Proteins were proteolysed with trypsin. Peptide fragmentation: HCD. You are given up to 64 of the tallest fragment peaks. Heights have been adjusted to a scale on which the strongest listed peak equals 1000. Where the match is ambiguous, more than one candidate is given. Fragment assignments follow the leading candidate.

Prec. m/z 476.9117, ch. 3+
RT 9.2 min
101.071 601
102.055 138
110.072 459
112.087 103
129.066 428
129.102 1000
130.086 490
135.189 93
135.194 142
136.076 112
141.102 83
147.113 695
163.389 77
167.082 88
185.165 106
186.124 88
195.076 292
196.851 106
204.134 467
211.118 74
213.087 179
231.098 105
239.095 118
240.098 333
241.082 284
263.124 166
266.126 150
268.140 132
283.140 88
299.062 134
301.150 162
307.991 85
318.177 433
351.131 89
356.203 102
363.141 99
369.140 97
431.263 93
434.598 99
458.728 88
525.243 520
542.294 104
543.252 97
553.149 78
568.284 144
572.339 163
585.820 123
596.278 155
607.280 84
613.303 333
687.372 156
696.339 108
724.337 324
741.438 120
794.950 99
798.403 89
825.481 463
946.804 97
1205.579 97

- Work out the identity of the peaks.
  101.07 Q immonium; 102.06 a_1; 112.09 R-NH3 immonium; 129.10 y_1-H2O; 130.09 y_1-NH3; 147.11 y_1; 186.12 y_2-H2O; 204.13 y_2; 231.10 a_2; 241.08 b_2-H2O; 263.12 b_4-H2O(2+); 301.15 y_3-NH3; 318.18 y_3; 356.20 internal QRA; 369.14 b_3-H2O; 431.26 y_4; 525.24 b_4-H2O; 542.29 y_5-NH3; 543.25 b_4; 585.82 y_10(2+); 596.28 b_5-H2O; 613.30 b_10(2+); 687.37 y_6; 724.34 b_6-H2O; 798.40 y_7-NH3

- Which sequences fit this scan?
  #1 EEQRAQQQLNGK (confident)

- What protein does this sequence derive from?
  STE20-like serine/threonine-protein kinase (Slk, O54988), residues 838 to 849.